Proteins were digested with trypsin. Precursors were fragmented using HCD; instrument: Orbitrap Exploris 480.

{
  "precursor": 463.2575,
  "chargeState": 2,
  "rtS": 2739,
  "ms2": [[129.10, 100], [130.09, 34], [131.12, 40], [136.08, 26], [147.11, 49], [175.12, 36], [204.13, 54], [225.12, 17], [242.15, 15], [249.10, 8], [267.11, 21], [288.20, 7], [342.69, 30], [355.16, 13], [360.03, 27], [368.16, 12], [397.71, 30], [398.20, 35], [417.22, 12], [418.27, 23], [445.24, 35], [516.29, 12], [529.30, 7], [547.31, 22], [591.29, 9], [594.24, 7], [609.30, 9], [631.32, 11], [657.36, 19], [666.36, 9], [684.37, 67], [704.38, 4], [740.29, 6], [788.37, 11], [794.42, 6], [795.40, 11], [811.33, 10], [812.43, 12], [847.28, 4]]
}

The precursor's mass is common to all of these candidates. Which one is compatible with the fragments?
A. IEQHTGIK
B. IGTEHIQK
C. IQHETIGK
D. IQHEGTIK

Answer: C
Matched b and y ions per candidate: 4 for A, 2 for B, 9 for C and 7 for D.

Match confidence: 0.99
Fragment ions:
- 129.10: y1-18
- 130.09: y1-17
- 147.11: y1
- 204.13: y2
- 225.12: b2-17
- 242.15: b2
- 249.10: int. HE-18
- 267.11: int. HE
- 342.69: y6(2+)
- 368.16: int. HET
- 397.71: y7-18(2+)
- 398.20: y7-17(2+)
- 418.27: y4
- 529.30: y5-18
- 547.31: y5
- 591.29: b5-18
- 609.30: b5
- 666.36: y6-18
- 684.37: y6
- 704.38: b6-18
- 794.42: y7-18
- 795.40: y7-17
- 812.43: y7